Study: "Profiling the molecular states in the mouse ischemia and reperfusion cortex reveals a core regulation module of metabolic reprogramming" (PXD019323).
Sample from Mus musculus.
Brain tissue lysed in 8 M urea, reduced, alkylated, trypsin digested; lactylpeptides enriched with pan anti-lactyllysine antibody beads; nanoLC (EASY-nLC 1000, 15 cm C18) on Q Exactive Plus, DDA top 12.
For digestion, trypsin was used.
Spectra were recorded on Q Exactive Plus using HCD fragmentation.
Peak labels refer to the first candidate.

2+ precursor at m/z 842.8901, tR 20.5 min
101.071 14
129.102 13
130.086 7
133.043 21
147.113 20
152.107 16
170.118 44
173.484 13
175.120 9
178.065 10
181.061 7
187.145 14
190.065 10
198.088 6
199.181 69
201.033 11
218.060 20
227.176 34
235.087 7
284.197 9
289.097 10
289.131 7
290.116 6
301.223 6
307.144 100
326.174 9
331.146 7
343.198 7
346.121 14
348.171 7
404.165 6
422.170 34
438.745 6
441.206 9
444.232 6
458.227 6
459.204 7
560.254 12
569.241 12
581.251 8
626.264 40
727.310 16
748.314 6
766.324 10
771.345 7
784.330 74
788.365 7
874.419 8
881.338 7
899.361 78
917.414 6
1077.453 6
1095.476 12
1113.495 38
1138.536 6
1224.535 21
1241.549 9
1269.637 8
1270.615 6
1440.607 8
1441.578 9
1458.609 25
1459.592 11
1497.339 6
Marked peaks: 101.071: imm Q | 129.102: y1-H2O+ | 130.086: y1-NH3+ | 133.043: imm C(cam) | 147.113: y1+ | 190.065: int. GC[+57.0215]-CO | 199.181: a2+ | 218.060: int. GC[+57.0215] | 227.176: b2+ | 284.197: b3+ | 289.097: int. C[+57.0215]Q | 290.116: y2-NH3+ | 307.144: y2+ | 331.146: int. LGC[+57.0215] | 343.198: int. QK[+86.0368] | 346.121: int. GC[+57.0215]Q | 404.165: y3-H2O+ | 422.170: y3+ | 444.232: b4+ | 458.227: int. QK[+86.0368]D | 459.204: int. LGC[+57.0215]Q | 560.254: int. GC[+57.0215]QK[+86.0368] | 569.241: y4+ | 626.264: y5+ | 727.310: y6+ | 766.324: y7-H2O+ | 784.330: y7+ | 881.338: y8-H2O+ | 899.361: y8+ | 1095.476: y9-H2O+ | 1113.495: y9+ | 1224.535: y10-NH3+ | 1241.549: y10+ | 1440.607: y12-H2O+ | 1441.578: y12-NH3+ | 1458.609: y12+
Peptide matches:
#1 ILGC[+57.0215]QK[+86.0368]DGTGFDC[+57.0215]K [90%]
PTMs: carbamidomethylation on C4, hydroxyisobutyrylation on K6 and carbamidomethylation on C13
Precursor mass error: +3.6 ppm
Intensity explained: 75%
Backbone bonds with an ion: 12 of 13
From protein: DmX-like protein 2 (Dmxl2, Q8BPN8)
Order taken from the database: none